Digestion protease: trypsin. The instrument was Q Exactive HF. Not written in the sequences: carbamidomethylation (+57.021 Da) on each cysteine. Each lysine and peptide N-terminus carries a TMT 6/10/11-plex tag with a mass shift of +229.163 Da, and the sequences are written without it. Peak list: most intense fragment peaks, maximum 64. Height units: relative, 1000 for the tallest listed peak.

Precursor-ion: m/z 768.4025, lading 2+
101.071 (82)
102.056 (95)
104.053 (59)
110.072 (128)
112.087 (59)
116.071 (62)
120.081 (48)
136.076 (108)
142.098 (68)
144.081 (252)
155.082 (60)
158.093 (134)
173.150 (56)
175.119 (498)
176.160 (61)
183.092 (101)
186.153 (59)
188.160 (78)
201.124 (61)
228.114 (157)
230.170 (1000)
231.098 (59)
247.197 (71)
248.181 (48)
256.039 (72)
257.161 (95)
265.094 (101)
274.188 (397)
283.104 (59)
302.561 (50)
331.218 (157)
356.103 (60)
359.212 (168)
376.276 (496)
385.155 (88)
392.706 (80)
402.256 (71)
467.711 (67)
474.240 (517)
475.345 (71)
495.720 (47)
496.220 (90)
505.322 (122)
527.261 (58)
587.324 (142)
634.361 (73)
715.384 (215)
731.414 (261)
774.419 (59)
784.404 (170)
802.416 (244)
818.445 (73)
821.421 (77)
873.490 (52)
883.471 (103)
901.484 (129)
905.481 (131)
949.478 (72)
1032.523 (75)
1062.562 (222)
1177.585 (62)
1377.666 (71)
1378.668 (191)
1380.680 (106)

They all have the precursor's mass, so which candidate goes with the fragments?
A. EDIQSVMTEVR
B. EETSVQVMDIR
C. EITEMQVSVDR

Choose A, EDIQSVMTEVR. Series b and y, matched ions: 13 for A, 3 for B and 3 for C.

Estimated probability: 0.99
Fragment matches: y1+ at 175.119 | y2+ at 274.188 | y7+ at 821.421 | y8+ at 949.478 | y9+ at 1062.562 | y10+ at 1177.585 | b1+ at 359.212 | b2+ at 474.240 | b3+ at 587.324 | b4+ at 715.384 | b5+ at 802.416 | b6+ at 901.484 | b7+ at 1032.523 | y1-NH3+ at 158.093 | y2-NH3+ at 257.161 | b5-H2O+ at 784.404 | b6-H2O+ at 883.471 | a1+ at 331.218 | a5+ at 774.419 | a6+ at 873.490 | int(TE) at 231.098 | imm(Q) at 101.071 | imm(E) at 102.056 | imm(M) at 104.053 | imm(R-NH3) at 112.087 | intact tag at 230.170